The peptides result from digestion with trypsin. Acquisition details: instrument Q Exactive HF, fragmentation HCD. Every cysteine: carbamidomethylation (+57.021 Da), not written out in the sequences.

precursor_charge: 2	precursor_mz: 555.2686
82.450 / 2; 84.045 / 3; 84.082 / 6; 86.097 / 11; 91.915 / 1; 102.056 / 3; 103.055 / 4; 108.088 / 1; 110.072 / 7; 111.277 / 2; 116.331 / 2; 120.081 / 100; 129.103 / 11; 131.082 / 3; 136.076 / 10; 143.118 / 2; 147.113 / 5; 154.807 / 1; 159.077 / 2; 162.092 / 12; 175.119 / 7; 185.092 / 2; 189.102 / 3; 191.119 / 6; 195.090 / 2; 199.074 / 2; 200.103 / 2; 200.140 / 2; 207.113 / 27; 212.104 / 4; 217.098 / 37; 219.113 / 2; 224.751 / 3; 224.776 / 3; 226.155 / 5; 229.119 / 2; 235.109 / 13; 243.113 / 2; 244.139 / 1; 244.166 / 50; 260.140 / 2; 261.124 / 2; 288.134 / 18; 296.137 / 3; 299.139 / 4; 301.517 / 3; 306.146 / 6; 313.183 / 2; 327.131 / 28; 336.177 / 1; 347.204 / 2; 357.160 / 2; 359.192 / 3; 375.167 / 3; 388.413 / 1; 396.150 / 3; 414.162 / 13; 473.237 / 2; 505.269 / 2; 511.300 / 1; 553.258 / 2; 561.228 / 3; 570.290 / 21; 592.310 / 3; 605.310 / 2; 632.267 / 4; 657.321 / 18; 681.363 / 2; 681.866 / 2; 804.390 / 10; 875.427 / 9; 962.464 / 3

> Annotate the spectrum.
147.113,y1 +K
244.166,y2 +P
359.192,y3 +D
473.237,y4 +N
570.290,y5 +P
657.321,y6 +S
804.390,y7 +F
875.427,y8 +A
962.464,y9 +S
235.109,b2 +FS
306.146,b3 +A
129.103,y1-H2O
226.155,y2-H2O
553.258,y5-NH3
217.098,b2-H2O
288.134,b3-H2O
207.113,a2
131.082,int. SA-CO
159.077,int. SA
185.092,int. SP
191.119,int. AF-CO
212.104,int. PN
219.113,int. AF
327.131,int. PND
414.162,int. SPND
84.082,imm K-NH3
120.081,imm F

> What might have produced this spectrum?
FSAFSPNDPK
Reliability: confident